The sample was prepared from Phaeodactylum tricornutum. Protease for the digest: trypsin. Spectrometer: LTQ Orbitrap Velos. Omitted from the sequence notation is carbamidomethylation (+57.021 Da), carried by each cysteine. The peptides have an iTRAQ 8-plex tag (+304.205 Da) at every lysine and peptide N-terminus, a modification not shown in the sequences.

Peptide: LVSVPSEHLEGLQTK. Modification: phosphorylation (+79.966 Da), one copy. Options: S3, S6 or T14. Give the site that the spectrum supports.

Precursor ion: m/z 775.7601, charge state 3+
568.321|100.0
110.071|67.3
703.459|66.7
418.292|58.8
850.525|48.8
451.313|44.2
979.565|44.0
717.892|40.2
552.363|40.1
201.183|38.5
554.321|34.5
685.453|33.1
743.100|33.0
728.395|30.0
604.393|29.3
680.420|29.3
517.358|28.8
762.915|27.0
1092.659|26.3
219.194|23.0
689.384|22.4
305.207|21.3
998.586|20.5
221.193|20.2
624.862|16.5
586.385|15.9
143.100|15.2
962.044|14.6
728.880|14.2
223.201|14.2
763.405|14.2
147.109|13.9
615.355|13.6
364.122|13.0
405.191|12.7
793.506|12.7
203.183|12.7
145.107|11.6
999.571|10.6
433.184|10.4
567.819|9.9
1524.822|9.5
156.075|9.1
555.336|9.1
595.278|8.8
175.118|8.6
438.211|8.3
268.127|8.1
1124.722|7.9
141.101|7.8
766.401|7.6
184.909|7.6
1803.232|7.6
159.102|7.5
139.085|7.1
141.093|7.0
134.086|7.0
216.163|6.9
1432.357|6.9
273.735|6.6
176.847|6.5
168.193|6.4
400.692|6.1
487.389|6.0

It sits on S6: LVSVPS(+79.97)EHLEGLQTK. The ion evidence from b(3) at 604.393 and b(4) at 703.459 matches a modified S6 and not a modification on S3. When tested against y(2) at 552.363, y(5) at 850.525 and y(6) at 979.565, the placement at S6 holds and the placement at T14 does not.

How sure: 0.99
Identified fragments: 110.071 (immonium H), 364.122 (internal-VPS(+79.97)), 418.292 (b(1)), 451.313 (y(1)), 517.358 (b(2)), 552.363 (y(2)), 568.321 (b(8)-H3PO4++), 586.385 (b(3)-H2O), 604.393 (b(3)), 615.355 (y(8)++), 624.862 (b(9)-H3PO4++), 680.420 (y(3)), 685.453 (b(4)-H2O), 689.384 (b(10)-H3PO4++), 703.459 (b(4)), 717.892 (b(11)-H3PO4++), 743.100 (p-H3PO4+++), 762.915 (y(11)-H3PO4++), 793.506 (y(4)), 850.525 (y(5)), 979.565 (y(6)), 998.586 (b(7)-H3PO4), 1092.659 (y(7)), 1524.822 (y(11)-H3PO4)